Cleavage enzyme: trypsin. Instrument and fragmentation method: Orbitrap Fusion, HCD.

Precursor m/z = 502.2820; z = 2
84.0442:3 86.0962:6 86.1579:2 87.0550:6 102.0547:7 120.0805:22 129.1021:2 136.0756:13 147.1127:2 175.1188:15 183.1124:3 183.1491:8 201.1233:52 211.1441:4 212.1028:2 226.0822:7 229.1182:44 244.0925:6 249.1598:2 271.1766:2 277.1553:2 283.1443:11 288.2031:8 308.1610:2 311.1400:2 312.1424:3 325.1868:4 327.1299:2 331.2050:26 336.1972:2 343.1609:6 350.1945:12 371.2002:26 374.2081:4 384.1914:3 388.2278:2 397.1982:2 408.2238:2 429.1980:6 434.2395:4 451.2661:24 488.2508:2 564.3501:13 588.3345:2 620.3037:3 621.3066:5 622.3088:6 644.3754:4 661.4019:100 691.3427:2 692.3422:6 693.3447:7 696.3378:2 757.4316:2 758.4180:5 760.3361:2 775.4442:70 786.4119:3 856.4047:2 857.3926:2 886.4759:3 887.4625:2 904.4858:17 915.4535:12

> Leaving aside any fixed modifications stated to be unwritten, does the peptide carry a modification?
The answer is no.

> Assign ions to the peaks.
{"y1": 175.1188, "y2": 288.2031, "y3": 451.2661, "y4": 564.3501, "y5": 661.4019, "y5^2": 331.2050, "y6": 775.4442, "y6^2": 388.2278, "y7": 904.4858, "b2": 229.1182, "b3": 343.1609, "y2-17": 271.1766, "y3-17": 434.2395, "y5-17": 644.3754, "y6-17": 758.4180, "y7-18": 886.4759, "y7-17": 887.4625, "a2": 201.1233, "int PI-28": 183.1491, "int PI": 211.1441, "int NP": 212.1028, "int EN-18": 226.0822, "int EN": 244.0925, "int IY-28": 249.1598, "int IY": 277.1553, "int NPI": 325.1868, "int PIY": 374.2081, "int NPIY": 488.2508, "immonium E-18": 84.0442, "immonium L/I": 86.0962, "immonium N": 87.0550, "immonium E": 102.0547, "immonium Y": 136.0756}

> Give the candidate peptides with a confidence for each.
1) VENPIYLR - 99%

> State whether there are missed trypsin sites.
No missed sites.

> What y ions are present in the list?
y1, y2, y3, y4, y5, y6 and y7.